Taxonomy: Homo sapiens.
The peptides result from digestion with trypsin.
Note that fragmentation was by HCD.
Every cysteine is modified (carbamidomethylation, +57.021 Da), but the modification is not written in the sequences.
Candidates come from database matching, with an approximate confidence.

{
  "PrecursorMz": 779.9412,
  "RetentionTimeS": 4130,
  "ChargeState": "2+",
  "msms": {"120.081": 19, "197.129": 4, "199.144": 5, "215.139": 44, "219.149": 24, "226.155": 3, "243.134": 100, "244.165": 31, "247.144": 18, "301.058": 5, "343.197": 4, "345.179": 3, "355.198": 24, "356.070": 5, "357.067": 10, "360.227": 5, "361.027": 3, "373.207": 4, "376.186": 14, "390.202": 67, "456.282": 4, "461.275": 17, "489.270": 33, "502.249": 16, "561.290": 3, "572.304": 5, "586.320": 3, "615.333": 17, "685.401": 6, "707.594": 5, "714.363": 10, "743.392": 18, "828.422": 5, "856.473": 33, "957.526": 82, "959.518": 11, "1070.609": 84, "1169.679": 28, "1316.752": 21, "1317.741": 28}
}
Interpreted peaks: y2 +PK = 244.165, y3 +E = 373.207, y4 +E = 502.249, y5 +I = 615.333, y6 +Q = 743.392, y7 +L = 856.473, y8 +T = 957.526, y9 +I = 1070.609, y10 +V = 1169.679, y11 +F = 1316.752, b2 +IE = 243.134, b3 +F = 390.202, b4 +V = 489.270, y2-H2O = 226.155, y3-H2O = 355.198, a2 = 215.139, a4 = 461.275, int(FV-CO) = 219.149, int(FV) = 247.144, int(TLQ) = 343.197, int(FVI) = 360.227, int(EFV) = 376.186, int(ITLQ) = 456.282, imm. F = 120.081
Rank 1: IEFVITLQIEEPK
Certainty: 99%
Modifications: none
Elemental formula: C73H119N15O22
Mass error: +1.6 ppm
Matched intensity: 86%
Cleavages seen: 10 of 12
From protein: RWD domain-containing protein 2A (RWDD2A, Q9UIY3)
Protein's organism: Homo sapiens
Precursor neutral mass: 1557.868 Da
Order not shown by the fragments: I1-E2, P12-K13